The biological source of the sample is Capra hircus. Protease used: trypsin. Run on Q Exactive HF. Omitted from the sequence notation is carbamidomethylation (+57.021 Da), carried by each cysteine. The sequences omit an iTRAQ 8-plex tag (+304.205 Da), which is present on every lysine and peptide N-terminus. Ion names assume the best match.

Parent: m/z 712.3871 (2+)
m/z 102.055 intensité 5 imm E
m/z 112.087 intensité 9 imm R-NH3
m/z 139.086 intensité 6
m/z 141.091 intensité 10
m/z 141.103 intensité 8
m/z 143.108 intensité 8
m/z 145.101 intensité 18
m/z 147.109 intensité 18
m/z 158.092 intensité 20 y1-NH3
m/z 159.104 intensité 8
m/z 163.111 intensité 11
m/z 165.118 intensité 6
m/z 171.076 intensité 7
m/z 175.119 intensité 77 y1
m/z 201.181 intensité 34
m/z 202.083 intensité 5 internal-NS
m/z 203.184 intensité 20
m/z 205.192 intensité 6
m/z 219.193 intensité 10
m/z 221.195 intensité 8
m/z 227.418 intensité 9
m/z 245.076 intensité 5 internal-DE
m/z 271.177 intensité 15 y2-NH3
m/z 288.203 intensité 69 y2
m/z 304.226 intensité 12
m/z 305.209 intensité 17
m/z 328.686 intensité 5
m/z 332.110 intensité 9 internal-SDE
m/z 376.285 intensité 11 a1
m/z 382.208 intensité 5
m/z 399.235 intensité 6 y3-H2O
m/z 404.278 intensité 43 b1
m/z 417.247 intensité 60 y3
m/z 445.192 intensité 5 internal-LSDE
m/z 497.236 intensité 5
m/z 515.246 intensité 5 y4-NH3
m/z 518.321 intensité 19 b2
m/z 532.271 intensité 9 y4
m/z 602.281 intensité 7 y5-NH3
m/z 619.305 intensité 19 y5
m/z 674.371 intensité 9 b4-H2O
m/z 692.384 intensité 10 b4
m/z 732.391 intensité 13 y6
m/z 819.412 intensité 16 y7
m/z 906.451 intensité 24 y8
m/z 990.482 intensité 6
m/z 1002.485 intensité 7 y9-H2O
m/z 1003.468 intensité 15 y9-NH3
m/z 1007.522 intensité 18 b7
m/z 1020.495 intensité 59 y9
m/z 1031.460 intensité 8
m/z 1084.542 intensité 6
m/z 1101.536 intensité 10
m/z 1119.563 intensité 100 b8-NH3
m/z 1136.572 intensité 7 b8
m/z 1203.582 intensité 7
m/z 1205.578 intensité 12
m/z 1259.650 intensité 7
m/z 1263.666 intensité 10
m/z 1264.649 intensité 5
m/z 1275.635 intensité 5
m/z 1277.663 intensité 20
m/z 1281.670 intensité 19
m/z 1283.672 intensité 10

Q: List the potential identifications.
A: VNSSLSDELR
Confidence: 99%

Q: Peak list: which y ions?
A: y1, y2, y3, y4, y5, y6, y7, y8 and y9.

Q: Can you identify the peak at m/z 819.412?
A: Ion y7 is the peak at m/z 819.412: the last 7 residues (SLSDELR), charge 1+.